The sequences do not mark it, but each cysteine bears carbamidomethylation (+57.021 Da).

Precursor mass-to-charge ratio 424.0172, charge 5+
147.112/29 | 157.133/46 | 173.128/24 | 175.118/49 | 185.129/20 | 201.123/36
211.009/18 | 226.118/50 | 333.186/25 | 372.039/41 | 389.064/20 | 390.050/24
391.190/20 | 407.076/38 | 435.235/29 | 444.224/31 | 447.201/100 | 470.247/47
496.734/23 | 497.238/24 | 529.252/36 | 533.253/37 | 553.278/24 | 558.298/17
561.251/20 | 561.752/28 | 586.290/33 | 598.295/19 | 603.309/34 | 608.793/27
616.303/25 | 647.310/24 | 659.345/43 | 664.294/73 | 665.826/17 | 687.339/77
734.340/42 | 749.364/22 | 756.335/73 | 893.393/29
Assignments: {"y1": 175.118, "y3": 333.186, "y4": 470.247, "y7": 756.335, "y8": 893.393, "y8^2+": 447.201, "y9^2+": 496.734, "y10^2+": 553.278, "y12^2+": 665.826, "y12^3+": 444.224, "b2": 201.123, "y11-NH3^2+": 608.793, "a2": 173.128, "y9^2+ 13C": 497.238}
Top candidate: VTSRPSSAPQIVHGNDHASR
Confidence: 90%
PTMs: none
Formula: C87H142N32O30
Explained intensity: 38%
From protein: Guanine nucleotide-binding protein-like 3-like protein (Gnl3l, Q6PGG6)
Position in protein: 29-48
Species: Mus musculus
Measured neutral mass: 2115.050 Da

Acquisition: The sample originates from Mus musculus. The study asks how Anks3 mediates cilia-dependent polycystin signaling in the kidney. Anks3 was immunoprecipitated from primary kidney cell cultures of an inducible Pkd1 conditional mouse line, with (Pkd1 knockout) or without (wild type) in vitro doxycycline induction, three mice each. The Anks3 interactors and phosphorylation changes were compared by label-free proteomics. Conditions of this sample: strain: Pkd1 flox/flox; Pax8rtTA; TetOCre; material: primary kidney cell culture; extract: anti-Anks3 immunoprecipitate, 75 kDa gel band. Cleavage enzyme: trypsin. The spectra were recorded on Q Exactive Plus.